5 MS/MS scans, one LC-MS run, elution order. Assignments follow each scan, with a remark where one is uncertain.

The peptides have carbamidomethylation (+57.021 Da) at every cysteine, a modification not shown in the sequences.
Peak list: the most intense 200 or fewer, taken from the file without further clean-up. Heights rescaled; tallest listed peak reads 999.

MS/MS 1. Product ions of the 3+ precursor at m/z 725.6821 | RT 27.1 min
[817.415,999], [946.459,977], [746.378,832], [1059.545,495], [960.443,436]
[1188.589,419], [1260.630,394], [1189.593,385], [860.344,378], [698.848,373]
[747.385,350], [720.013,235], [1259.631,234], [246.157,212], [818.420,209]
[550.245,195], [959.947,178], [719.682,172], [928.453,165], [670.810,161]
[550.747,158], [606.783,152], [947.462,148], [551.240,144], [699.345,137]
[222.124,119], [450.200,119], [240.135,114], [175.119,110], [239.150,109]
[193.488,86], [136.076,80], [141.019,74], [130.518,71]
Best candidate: QKYEETHAELEASQK[+27.9949]EAR
Confidence: 85%
Close rivals: none
Formula: C91H143N27O35
Theoretical neutral mass: 2174.0240 Da
Error: +0.2 ppm
Organism: Mus musculus
Assigned peaks: 136.076 -> imm Y | 175.119 -> y1 | 239.150 -> b2-H2O | 240.135 -> b2-NH3 | 246.157 -> y2 | 450.200 -> b7-NH3^2 | 550.245 -> b9-NH3^2 | 550.747 -> b9-NH3^2 iso1 | 606.783 -> b10-NH3^2 | 670.810 -> b11-H2O^2 | 698.848 -> y12^2 | 699.345 -> y12^2 iso1 | 719.682 -> prec-H2O^3 | 720.013 -> prec-H2O^3 iso1 | 746.378 -> y6 | 747.385 -> y6 iso1 | 817.415 -> y7 | 818.420 -> y7 iso1 | 928.453 -> y8-H2O | 946.459 -> y8 | 947.462 -> y8 iso1 | 959.947 -> y16^2 | 1059.545 -> y9 | 1188.589 -> y10 | 1189.593 -> y10 iso1 | 1259.631 -> y11

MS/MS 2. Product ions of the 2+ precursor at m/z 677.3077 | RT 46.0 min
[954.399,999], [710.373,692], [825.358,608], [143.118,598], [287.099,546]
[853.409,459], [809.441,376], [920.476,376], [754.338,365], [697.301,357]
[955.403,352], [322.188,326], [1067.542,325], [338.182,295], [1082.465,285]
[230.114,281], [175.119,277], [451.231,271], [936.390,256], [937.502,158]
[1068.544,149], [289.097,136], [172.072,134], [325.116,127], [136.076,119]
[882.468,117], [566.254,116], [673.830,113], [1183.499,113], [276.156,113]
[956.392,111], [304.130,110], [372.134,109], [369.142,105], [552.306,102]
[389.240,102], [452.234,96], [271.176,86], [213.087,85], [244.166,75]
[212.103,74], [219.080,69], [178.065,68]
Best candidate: GITQEQMN[+0.9840]EFR
Confidence: 99%
Close rivals: none
Formula: C56H88N16O21S
Theoretical neutral mass: 1352.6031 Da
Error: -1.6 ppm
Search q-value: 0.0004
Organism: Mus musculus
Assigned peaks: 143.118 -> a2 | 175.119 -> y1 | 212.103 -> int(TQ-H2O) | 230.114 -> int(TQ) | 244.166 -> a3 | 322.188 -> y2 | 451.231 -> y3 | 452.234 -> y3 iso1 | 566.254 -> y4 | 697.301 -> y5 | 825.358 -> y6 | 936.390 -> y7-H2O | 954.399 -> y7 | 955.403 -> y7 iso1 | 1082.465 -> y8 | 1183.499 -> y9

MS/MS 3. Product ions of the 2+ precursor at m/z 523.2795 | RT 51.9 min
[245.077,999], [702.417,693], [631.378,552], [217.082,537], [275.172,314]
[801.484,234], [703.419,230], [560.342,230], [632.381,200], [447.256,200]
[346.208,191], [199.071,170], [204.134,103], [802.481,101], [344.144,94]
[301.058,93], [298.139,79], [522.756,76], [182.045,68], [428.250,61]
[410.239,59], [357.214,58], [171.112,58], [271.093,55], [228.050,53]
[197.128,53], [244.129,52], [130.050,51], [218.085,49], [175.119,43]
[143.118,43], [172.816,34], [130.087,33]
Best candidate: EDVQALVSGK
Confidence: 35%
Close rivals: none
Assigned peaks: 130.087 -> y1-NH3 | 204.134 -> y2 | 217.082 -> a2 | 218.085 -> a2 iso1 | 244.129 -> int(VSG) | 245.077 -> b2 | 344.144 -> b3 | 357.214 -> int(LVSG) | 702.417 -> y7 | 703.419 -> y7 iso1 | 801.484 -> y8 | 802.481 -> y8 iso1

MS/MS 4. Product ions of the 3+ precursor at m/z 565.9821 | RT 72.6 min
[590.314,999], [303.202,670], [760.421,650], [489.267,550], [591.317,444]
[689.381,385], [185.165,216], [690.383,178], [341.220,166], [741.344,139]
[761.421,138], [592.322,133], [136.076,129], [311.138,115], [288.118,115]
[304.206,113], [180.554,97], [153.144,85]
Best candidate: VIQYFATIAVTGEK[+27.9949]K
Confidence: 35%
Close rivals: none
Assigned peaks: 136.076 -> imm Y | 185.165 -> a2 | 288.118 -> int(TGE) | 303.202 -> y2 | 304.206 -> y2 iso1 | 311.138 -> int(YF) | 341.220 -> b3 | 489.267 -> y4 | 590.314 -> y5 | 591.317 -> y5 iso1 | 592.322 -> y5 iso2 | 689.381 -> y6 | 690.383 -> y6 iso1 | 760.421 -> y7 | 761.421 -> y7 iso1

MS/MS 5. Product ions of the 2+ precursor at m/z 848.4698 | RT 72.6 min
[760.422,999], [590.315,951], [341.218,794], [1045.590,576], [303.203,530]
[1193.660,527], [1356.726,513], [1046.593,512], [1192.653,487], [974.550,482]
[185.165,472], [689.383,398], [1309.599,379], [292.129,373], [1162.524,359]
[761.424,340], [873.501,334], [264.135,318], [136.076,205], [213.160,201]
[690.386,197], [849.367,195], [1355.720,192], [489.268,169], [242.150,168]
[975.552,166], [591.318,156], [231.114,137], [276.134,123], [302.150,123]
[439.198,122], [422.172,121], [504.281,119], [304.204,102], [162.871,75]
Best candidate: VIQYFATIAVTGEK[+27.9949]K
Confidence: 85%
Close rivals: none
Formula: C79H126N18O23
Theoretical neutral mass: 1694.9243 Da
Error: +0.4 ppm
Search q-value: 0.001
Organism: Mus musculus
Assigned peaks: 136.076 -> imm Y | 185.165 -> a2 | 213.160 -> b2 | 242.150 -> int(IQ) | 264.135 -> int(QY-CO) | 292.129 -> int(QY) | 303.203 -> y2 | 304.204 -> y2 iso1 | 341.218 -> b3 | 439.198 -> int(QYF) | 489.268 -> y4 | 504.281 -> b4 | 590.315 -> y5 | 591.318 -> y5 iso1 | 689.383 -> y6 | 690.386 -> y6 iso1 | 760.422 -> y7 | 761.424 -> y7 iso1 | 873.501 -> y8 | 974.550 -> y9 | 975.552 -> y9 iso1 | 1045.590 -> y10 | 1046.593 -> y10 iso1 | 1192.653 -> y11 | 1193.660 -> y11 iso1 | 1355.720 -> y12

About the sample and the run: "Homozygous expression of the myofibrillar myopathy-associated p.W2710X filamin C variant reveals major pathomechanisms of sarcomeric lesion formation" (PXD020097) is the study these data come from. Organism: Mus musculus. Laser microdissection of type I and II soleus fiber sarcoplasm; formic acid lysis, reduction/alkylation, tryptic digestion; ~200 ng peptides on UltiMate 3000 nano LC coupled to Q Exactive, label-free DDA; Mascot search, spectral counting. Sample conditions: material: soleus muscle fiber sarcoplasm, laser-microdissected; extract: tryptic digest. Protease for the digest: trypsin. MS instrument: Q Exactive.